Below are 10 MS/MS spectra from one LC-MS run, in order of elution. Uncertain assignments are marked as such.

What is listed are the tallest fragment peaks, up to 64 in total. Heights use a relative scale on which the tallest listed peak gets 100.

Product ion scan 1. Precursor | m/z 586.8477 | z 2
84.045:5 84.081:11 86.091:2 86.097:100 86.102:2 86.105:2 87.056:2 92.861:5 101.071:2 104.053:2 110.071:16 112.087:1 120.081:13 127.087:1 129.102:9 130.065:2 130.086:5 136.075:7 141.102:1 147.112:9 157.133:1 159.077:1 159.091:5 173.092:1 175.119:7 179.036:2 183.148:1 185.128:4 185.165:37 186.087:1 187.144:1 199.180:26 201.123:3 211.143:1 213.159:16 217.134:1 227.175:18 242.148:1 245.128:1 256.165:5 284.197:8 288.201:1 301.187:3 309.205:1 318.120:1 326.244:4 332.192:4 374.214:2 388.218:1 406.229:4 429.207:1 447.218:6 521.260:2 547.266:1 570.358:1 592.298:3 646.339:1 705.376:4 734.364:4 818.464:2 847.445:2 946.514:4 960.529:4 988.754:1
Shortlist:
1. IIVISSIN[Deamidated]GQK	98%
PTMs: deamidation on N8 | Theoretical neutral mass: 1171.6812 Da | Error: -0.3 ppm | Intensity explained: 68% | Backbone bonds with an ion: 6 of 10 | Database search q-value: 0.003 | Observed mass: 1171.681 Da | Order not shown by the fragments: S5-I7, G9-Q10
Assigned peaks:
86.10,imm(L/I)
185.17,internal IV-CO
199.18,a2
227.18,b2
213.16,internal IV
84.08,imm(K-NH3)
129.10,y1-H2O
147.11,y1
447.22,y4
130.09,y1-NH3
84.05,imm(Q-NH3)
734.36,y7
946.51,y9
332.19,y3
326.24,b3
201.12,internal IS
847.45,y8
101.07,imm(Q)
186.09,internal GQ
429.21,y4-H2O

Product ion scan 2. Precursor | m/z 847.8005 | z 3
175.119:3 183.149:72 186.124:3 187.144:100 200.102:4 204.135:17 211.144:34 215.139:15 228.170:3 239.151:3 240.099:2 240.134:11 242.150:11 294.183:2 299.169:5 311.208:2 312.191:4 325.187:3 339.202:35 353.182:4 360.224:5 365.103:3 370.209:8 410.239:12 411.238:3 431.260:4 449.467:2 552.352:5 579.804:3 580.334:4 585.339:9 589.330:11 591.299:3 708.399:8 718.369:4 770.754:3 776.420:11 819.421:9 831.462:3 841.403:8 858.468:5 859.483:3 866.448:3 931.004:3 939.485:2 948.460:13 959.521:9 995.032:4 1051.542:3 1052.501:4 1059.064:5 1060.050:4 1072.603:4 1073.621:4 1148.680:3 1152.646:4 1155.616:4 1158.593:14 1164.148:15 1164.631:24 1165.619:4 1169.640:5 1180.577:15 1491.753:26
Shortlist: no reliable match
Observed mass: 2540.380 Da

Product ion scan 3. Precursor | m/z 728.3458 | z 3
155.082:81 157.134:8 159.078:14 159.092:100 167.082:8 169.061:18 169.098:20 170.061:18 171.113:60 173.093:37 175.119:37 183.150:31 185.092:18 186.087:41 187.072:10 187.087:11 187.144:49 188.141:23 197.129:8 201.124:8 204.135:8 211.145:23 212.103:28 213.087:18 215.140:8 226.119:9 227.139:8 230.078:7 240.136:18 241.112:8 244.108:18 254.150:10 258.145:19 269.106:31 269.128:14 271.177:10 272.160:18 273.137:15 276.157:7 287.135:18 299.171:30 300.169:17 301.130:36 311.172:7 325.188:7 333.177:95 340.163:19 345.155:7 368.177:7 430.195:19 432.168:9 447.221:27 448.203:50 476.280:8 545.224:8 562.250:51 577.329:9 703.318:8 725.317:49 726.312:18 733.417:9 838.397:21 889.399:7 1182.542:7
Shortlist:
1. IGQTAVMHYTGWLYNN[Deamidated]GEK	65%
2. IGQTAVMHYTGWLYN[Deamidated]NGEK	30%
Too few site-determining ions to place the modification firmly.
Observed mass: 2182.016 Da
Assigned peaks, taking the likeliest candidate:
159.09,imm(W)
333.18,y3
171.11,b2
562.25,y5
448.20,y4
725.32,y6
299.17,b3
838.40,y7
258.15,y2-H2O
430.20,y4-H2O
287.14,internal GQT
272.16,internal TAV
254.15,internal TAV-H2O
271.18,a3
432.17,internal MHY
545.22,y5-NH3
368.18,internal VMH
276.16,y2
1182.54,y10
345.16,internal TGW

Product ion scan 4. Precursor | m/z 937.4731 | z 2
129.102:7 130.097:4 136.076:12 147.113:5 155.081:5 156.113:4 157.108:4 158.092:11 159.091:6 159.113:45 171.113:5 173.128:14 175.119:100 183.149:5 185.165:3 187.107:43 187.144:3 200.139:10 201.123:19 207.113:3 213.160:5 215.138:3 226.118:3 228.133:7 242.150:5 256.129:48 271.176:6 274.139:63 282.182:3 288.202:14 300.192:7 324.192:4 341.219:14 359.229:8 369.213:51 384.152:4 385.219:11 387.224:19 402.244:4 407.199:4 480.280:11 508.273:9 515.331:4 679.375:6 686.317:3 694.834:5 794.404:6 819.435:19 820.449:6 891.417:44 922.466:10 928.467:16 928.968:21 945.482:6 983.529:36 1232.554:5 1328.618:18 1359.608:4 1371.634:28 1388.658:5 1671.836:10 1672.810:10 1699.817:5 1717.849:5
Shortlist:
1. SVSLVPGNDYAFSINLR with a sodium ion in place of a proton (+21.982 Da); the site is not settled	90%
Observed mass: 1872.932 Da
Assigned peaks:
175.12,y1
274.14,b3
369.21,b4-H2O
256.13,b3-H2O
159.11,a2
891.42,b9
187.11,b2
983.53,y8
1371.63,y12-NH3
928.97,prec-NH3++
201.12,internal SL
387.22,b4
928.47,prec-H2O++
173.13,internal SL-CO
341.22,internal INL
288.20,y2
136.08,imm(Y)
385.22,y3-NH3
158.09,y1-NH3
1671.84,a16
200.14,internal IN-CO
359.23,a4
228.13,internal IN
300.19,internal VSL
271.18,y2-NH3
1388.66,y12
155.08,internal PG
1699.82,b16
694.83,y12++
213.16,internal LV
1359.61,b13
157.11,y1-H2O
515.33,y4
402.24,y3
185.17,internal LV-CO
282.18,internal VSL-H2O
686.32,y12-NH3++

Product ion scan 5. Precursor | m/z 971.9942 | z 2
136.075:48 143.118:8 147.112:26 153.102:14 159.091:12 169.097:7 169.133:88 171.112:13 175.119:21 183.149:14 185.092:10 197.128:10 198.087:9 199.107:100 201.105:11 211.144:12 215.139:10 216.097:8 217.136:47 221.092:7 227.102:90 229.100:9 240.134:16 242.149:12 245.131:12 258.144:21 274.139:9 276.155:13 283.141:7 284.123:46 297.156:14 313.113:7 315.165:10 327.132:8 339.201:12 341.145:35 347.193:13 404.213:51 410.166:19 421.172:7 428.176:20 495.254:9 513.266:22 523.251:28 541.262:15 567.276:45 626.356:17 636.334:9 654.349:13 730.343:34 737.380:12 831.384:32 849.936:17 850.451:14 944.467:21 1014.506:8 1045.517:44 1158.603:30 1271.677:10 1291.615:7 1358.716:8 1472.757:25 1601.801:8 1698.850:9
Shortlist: unassigned
Observed mass: 1941.974 Da

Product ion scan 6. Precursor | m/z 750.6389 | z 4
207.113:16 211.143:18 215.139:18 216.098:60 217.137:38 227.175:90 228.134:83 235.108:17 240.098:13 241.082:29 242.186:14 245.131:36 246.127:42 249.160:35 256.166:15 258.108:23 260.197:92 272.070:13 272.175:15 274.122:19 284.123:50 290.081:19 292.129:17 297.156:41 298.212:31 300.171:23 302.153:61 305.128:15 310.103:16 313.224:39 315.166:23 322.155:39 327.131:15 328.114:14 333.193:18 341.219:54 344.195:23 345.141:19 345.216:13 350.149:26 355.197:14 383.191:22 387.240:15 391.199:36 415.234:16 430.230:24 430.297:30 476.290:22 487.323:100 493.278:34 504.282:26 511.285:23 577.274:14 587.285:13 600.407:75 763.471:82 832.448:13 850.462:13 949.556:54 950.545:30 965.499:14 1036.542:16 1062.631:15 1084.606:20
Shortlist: no confident match
Observed mass: 2998.526 Da

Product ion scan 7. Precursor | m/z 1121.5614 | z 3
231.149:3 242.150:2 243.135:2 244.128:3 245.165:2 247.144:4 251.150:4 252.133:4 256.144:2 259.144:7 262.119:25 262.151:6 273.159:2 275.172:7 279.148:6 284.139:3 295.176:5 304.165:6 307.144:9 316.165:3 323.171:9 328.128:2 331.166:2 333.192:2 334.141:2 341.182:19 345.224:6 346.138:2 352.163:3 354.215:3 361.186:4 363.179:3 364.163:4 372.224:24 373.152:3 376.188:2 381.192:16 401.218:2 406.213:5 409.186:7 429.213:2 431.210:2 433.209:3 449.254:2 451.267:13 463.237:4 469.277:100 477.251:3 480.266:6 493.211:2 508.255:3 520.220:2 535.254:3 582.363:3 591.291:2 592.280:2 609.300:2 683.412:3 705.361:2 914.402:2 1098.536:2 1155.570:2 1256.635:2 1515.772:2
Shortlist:
1. GFGFVELAN[Deamidated]GTGDAFLHIGAVQAAGYDTLPPGAK	85%
PTMs: deamidation on N9 | Theoretical neutral mass: 3361.6619 Da | Error: +0.1 ppm | Intensity explained: 59% | Backbone bonds with an ion: 9 of 33 | Observed mass: 3361.662 Da | Order not shown by the fragments: G1-G3, E6-I18, G19-D27, G32-K34
Assigned peaks:
469.28,y5
262.12,b3
372.22,y4
381.19,a4
323.17,internal PPGA
275.17,y3
409.19,b4
304.17,internal GFV
252.13,internal PPG
247.14,internal FV
251.15,internal LH
354.22,y4-H2O
508.26,b5
683.41,y7
582.36,y6
352.16,internal FGF
433.21,internal GFVE
376.19,internal FVE
1515.77,y16
334.14,internal DAF
243.14,internal EL
242.15,internal IGA

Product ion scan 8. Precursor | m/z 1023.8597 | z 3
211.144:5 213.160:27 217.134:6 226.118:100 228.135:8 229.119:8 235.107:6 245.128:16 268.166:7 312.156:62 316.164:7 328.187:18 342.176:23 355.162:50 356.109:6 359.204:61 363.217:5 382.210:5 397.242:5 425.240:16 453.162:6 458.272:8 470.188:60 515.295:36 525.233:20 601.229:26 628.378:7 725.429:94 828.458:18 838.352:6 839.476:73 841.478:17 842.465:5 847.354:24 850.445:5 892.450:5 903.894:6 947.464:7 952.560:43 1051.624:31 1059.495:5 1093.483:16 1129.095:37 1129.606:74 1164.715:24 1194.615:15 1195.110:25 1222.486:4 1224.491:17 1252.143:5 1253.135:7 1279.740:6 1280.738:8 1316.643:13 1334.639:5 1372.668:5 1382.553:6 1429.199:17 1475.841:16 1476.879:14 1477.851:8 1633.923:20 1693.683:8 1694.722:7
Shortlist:
1. IVPQEDMPFLEDGTPVDIVLNPLGVPSR and a sodium ion in place of a proton (+21.982 Da), position not fixed by the fragments	90%
Observed mass: 3068.557 Da
Assigned peaks:
226.12,internal PQ
725.43,y7
1129.61,y21++ 13C
839.48,y8
312.16,internal PVD
359.20,y3
470.19,internal PQED
355.16,internal PQE
952.56,y9
1129.10,y21++
515.30,y5
1051.62,y10
213.16,b2
601.23,internal PQEDM
1195.11,y22++ 13C
1164.72,y11
342.18,y3-NH3
1633.92,y16
328.19,internal VDI
1429.20,y26++
425.24,internal PVDI
1475.84,y14
245.13,y2-NH3
1194.62,y22++
1316.64,y24++
229.12,internal DI
228.14,internal LN
1280.74,y12 13C
458.27,y4
268.17,internal PLG
628.38,y6
1279.74,y12
363.22,y7++
211.14,internal PL
1252.14,y23++
382.21,internal NPLG

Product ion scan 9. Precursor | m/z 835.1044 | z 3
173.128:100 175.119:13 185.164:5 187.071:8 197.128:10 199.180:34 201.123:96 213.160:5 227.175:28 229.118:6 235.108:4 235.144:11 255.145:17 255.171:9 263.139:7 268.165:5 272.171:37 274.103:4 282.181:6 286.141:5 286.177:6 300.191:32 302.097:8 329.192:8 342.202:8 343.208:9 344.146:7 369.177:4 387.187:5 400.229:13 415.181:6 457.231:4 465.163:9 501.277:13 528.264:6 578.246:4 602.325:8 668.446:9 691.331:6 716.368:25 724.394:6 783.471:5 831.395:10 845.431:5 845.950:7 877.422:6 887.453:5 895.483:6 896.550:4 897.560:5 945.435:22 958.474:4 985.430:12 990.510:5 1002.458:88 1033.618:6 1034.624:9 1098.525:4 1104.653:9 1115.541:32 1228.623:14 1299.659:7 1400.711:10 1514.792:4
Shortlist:
1. SLVYADDLLLTALIGNDNTTGAPR	75%
Observed mass: 2502.291 Da
Assigned peaks:
173.13,a2
201.12,b2
1002.46,y10
272.17,y2
199.18,internal LL-CO
1115.54,y11
300.19,b3
227.18,internal LL
716.37,y7
945.44,y9
255.15,y2-NH3
1228.62,y12
175.12,y1
501.28,y5
400.23,y4
985.43,y10-NH3
235.14,internal VY-CO
831.40,y8
1400.71,y14
465.16,internal YADD
343.21,y3
302.10,internal ADD
342.20,internal DLL
187.07,internal AD
602.33,y6
263.14,internal VY
1299.66,y13
344.15,internal DDL
877.42,b8
415.18,internal ADDL
229.12,internal DL
286.18,internal LTA
282.18,b3-H2O
185.16,internal LV-CO
268.17,internal LTA-H2O
990.51,b9
213.16,internal LV
235.11,internal YA
1098.53,y11-NH3
457.23,internal DDLL

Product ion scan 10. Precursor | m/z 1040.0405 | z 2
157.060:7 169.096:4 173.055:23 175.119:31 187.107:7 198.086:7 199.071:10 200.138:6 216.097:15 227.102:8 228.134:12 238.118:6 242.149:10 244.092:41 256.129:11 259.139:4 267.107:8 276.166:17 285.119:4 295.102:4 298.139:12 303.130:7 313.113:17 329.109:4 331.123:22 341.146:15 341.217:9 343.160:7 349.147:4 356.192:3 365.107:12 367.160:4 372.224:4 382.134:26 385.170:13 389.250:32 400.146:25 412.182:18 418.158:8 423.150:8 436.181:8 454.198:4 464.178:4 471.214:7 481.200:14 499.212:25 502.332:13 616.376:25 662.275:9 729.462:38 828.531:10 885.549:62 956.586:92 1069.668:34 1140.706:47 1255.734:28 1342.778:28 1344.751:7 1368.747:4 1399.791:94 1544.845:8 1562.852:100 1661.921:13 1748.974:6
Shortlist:
1. DGASSIYGSDAIAGVVNIITR	90%
PTMs: none | Theoretical neutral mass: 2078.0644 Da | Error: +1.0 ppm | Intensity explained: 29% | Backbone bonds with an ion: 9 of 20 | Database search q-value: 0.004 | Observed mass: 2078.066 Da | Order not shown by the fragments: D1-G2, I6-V16
Assigned peaks:
244.09,b3
389.25,y3
175.12,y1
400.15,b5-H2O
616.38,y5
173.06,b2
331.12,b4
276.17,y2
313.11,b4-H2O
216.10,a3
502.33,y4
1661.92,y16
228.13,internal AGV
242.15,internal IAG
341.22,internal NII
418.16,b5
423.15,internal YGSD
303.13,a4
372.22,y3-NH3
1368.75,y14-NH3
259.14,y2-NH3

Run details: Urea lysis with sonication, reduction/alkylation, two-step trypsin digestion, high-pH reverse-phase fractionation pooled into four fractions; nanoLC (EASY-nLC 1000) C18 gradient, NSI, Q Exactive Plus data-dependent MS/MS (top 20). Sample conditions: organism: bioreactor microbial community (Methylocystis, Pseudoxanthomonas, Meiothermus); treatment: methane with selenate as electron acceptor. The protein sample was treated with trypsin for digestion. The spectra come from Q Exactive Plus, and fragmentation was by HCD.